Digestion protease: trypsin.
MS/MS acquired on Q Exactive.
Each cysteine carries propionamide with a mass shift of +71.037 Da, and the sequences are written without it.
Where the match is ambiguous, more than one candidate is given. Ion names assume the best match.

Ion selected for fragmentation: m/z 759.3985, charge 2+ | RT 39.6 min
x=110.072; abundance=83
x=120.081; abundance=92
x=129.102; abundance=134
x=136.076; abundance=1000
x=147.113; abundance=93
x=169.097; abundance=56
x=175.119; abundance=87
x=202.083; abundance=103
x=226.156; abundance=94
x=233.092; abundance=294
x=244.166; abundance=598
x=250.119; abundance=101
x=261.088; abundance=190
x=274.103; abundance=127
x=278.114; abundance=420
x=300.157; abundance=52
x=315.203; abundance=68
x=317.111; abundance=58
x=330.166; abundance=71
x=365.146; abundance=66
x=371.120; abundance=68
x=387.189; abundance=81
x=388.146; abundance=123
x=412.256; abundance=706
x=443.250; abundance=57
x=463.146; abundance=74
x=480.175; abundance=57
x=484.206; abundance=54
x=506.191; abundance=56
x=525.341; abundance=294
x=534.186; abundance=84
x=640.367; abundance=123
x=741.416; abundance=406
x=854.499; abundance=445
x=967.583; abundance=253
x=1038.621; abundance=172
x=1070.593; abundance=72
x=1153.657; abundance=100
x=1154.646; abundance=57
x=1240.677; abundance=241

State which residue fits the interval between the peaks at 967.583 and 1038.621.
For a gap of 71.038, the match is alanine (A), with residue mass 71.037.

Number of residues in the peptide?
A total of 14 residues.

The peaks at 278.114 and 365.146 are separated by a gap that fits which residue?
The gap comes to 87.032. The residue that fits is serine (S), residue mass 87.032.

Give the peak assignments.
[(129.102, "y1-H2O"), (136.076, "imm Y"), (147.113, "y1"), (169.097, "internal PA"), (202.083, "internal NS"), (226.156, "y2-H2O"), (244.166, "y2"), (250.119, "a2"), (261.088, "b2-NH3"), (274.103, "internal SDA"), (278.114, "b2"), (300.157, "internal DAL"), (315.203, "y3"), (317.111, "internal NSD"), (330.166, "internal LTD"), (365.146, "b3"), (387.189, "internal SDAL"), (388.146, "internal NSDA"), (412.256, "y4"), (443.250, "internal LLTD"), (463.146, "b4-NH3"), (480.175, "b4"), (525.341, "y5"), (534.186, "b5-NH3"), (640.367, "y6"), (741.416, "y7"), (854.499, "y8"), (967.583, "y9"), (1038.621, "y10"), (1153.657, "y11"), (1240.677, "y12")]

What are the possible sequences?
YNSDALLTDLPAPK
Estimated confidence: 99%

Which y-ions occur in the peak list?
y1, y2, y3, y4, y5, y6, y7, y8, y9, y10, y11 and y12.

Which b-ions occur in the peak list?
b2, b3 and b4.

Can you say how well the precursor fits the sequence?
The calculated value is m/z 759.3959, and the resulting error is +3.4 ppm.